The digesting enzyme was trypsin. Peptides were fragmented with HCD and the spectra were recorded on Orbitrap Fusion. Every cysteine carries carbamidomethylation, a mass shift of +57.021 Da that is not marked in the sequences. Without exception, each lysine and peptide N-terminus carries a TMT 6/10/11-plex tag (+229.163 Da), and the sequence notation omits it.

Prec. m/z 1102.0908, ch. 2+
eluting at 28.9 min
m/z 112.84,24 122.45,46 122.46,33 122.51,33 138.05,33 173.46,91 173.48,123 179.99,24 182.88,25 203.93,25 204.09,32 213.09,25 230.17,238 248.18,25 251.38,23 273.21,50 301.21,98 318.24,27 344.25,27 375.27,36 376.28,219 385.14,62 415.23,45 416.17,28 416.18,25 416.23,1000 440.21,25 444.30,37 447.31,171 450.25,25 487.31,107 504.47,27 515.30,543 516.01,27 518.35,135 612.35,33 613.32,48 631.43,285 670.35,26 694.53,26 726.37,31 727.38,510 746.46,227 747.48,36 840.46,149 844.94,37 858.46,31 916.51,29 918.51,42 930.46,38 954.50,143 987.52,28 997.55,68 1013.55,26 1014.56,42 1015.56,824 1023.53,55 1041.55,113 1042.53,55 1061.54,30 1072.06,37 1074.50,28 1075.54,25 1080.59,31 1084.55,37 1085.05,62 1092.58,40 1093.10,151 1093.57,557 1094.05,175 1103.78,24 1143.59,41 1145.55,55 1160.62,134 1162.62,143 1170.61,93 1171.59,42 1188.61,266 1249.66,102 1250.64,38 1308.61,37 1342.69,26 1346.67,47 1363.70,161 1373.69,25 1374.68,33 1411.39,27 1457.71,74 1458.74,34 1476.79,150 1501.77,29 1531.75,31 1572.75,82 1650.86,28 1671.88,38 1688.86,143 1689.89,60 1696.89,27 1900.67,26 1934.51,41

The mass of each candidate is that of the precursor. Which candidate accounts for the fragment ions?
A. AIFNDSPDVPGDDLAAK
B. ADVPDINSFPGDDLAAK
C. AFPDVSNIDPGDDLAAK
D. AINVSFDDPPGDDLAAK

Final answer: B, ADVPDINSFPGDDLAAK.

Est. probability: 99%
Labelled peaks:
* 213.09 = int(PD)
* 230.17 = whole tag
* 273.21 = a(1)
* 301.21 = b(1)
* 376.28 = y(1)
* 385.14 = int(PGDD)
* 416.23 = b(2)
* 440.21 = int(PDIN)
* 447.31 = y(2)
* 487.31 = a(3)
* 515.30 = b(3)
* 518.35 = y(3)
* 612.35 = b(4)
* 631.43 = y(4)
* 727.38 = b(5)
* 746.46 = y(5)
* 840.46 = b(6)
* 844.94 = y(14)²⁺
* 918.51 = y(7)
* 954.50 = b(7)
* 997.55 = y(8)-H2O
* 1013.55 = a(8)
* 1015.56 = y(8)
* 1023.53 = b(8)-H2O
* 1041.55 = b(8)
* 1093.57 = precursor-NH3²⁺
* 1160.62 = a(9)
* 1162.62 = y(9)
* 1170.61 = b(9)-H2O
* 1171.59 = b(9)-NH3
* 1188.61 = b(9)
* 1249.66 = y(10)
* 1342.69 = b(11)
* 1346.67 = y(11)-NH3
* 1363.70 = y(11)
* 1457.71 = b(12)
* 1476.79 = y(12)
* 1572.75 = b(13)
* 1688.86 = y(14)